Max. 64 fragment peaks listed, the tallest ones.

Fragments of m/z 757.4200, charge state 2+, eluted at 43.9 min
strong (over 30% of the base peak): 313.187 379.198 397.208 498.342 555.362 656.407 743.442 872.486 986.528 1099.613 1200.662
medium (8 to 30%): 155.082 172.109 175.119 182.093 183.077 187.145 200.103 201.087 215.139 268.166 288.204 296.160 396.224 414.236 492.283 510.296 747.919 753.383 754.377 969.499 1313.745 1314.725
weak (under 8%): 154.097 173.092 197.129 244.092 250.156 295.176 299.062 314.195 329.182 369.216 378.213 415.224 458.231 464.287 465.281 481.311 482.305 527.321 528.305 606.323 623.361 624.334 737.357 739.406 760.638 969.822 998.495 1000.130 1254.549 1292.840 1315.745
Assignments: y9 at 986.528, y7 at 743.442, y11 at 1200.662, y5 at 555.362, y8 at 872.486, b3 at 313.187, y10 at 1099.613, b4-17 at 397.208, y4 at 498.342, y6 at 656.407, y1 at 175.119, b2 at 200.103, prec-18^2+ at 747.919, b7-17 at 753.383, b4-18 at 396.224, b2-18 at 182.093, y2 at 288.204, y12 at 1313.745, b3-17 at 296.160, int(GPL) at 268.166, int(IT) at 215.139, a2 at 172.109, int(IT-28) at 187.145, int(GP) at 155.082, b5-17 at 510.296, b2-17 at 183.077, y9-17 at 969.499, b4 at 414.236, int(IT-18) at 197.129, b3-18 at 295.176, int(TLN) at 329.182, b6-17 at 624.334, b5 at 527.321, int(NE) at 244.092, y4-17 at 481.311, int(TGPL) at 369.216
Match: QAITLNESTGPLLR via the M+1 peak 90%
Modifications: none
Molecular formula: C65H113N19O22
Calculated mass: 1511.8308 Da
Matched intensity: 82%
Source protein: Sentrin-specific protease 6 (SENP6, Q9GZR1)
Location: 240-253
Order not fixed by the main ion series: Q1-A2, P11-L12

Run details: The sample originates from Homo sapiens. Proteolysis: trypsin. Fragmentation method: HCD.